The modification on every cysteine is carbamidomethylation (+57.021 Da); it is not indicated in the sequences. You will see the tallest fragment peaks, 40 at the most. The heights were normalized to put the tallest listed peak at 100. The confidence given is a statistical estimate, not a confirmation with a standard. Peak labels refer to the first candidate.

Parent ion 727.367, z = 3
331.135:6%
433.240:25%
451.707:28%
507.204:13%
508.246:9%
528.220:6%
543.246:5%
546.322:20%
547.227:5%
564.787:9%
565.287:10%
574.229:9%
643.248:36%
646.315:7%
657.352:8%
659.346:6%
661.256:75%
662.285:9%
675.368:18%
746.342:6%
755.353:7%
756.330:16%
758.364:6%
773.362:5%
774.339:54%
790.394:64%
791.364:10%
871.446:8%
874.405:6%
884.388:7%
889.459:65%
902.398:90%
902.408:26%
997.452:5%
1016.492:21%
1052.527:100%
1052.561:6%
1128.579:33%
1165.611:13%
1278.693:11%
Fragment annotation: 433.240 is y4; 546.322 is y5 +I; 675.368 is y6 +E; 790.394 is y7 +D; 889.459 is y8 +V; 1052.527 is y9 +Y; 1165.611 is y10 +L; 1278.693 is y11 +L; 574.229 is b5; 661.256 is b6 +S; 331.135 is b6²⁺; 774.339 is b7 +L; 902.398 is b8 +Q; 451.707 is b8²⁺; 508.246 is b9²⁺ +L; 1128.579 is b10 +L; 564.787 is b10²⁺; 646.315 is b11²⁺ +Y; 657.352 is y6-H2O; 773.362 is y7-NH3; 871.446 is y8-H2O; 643.248 is b6-H2O; 756.330 is b7-H2O; 884.388 is b8-H2O; 746.342 is a7; 874.405 is a8; 565.287 is b10²⁺ isotope
Assignment: HTDGYSLQLLYVDEIGQTK
Confidence in the match: near certain
PTMs: none
Chemical formula: C97H150N24O33
Cleavages seen: 11 of 18
Protein match: Zona pellucida sperm-binding protein 4-like (LOC118492916, A0A8D0CNQ3)
Protein positions: 168-186
Residues the ladder does not order: H1-Y5, G16-K19

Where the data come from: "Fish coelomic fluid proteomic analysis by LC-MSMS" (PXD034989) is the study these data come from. The study characterises the proteome of rainbow trout coelomic fluid and looks for proteins that explain why salmonid eggs stay viable after ovulation. Coelomic fluid from three salmonid species was compared with ovarian fluid from non-salmonid fishes. Rainbow trout coelomic fluid was also fractionated by gel filtration and anion exchange, and the fractions that preserved egg viability were analysed. The peptides come from proteins digested with trypsin. Which instrument? timsTOF Pro.